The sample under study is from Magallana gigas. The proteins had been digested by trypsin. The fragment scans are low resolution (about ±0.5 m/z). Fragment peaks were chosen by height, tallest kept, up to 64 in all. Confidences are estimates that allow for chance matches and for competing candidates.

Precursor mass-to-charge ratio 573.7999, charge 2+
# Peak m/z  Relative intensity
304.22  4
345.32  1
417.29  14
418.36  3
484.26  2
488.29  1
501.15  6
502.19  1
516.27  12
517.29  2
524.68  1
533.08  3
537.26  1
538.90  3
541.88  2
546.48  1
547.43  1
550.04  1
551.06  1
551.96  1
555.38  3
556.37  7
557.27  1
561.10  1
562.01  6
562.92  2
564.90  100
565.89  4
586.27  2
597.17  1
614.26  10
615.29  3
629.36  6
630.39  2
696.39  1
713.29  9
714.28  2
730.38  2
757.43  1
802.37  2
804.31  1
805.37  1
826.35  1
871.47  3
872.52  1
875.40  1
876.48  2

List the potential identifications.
{"QM(ox)NQIVLER": "99%"}

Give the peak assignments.
y2	304.22
y3	417.29
y3 isotope	418.36
b4-NH3	501.15
b4-NH3 isotope	502.19
y4	516.27
y4 isotope	517.29
precursor-H2O(2+)	564.90
b5-NH3	614.26
b5-NH3 isotope	615.29
y5	629.36
y5 isotope	630.39
b6-NH3	713.29
b6-NH3 isotope	714.28
y7	871.47
y7 isotope	872.52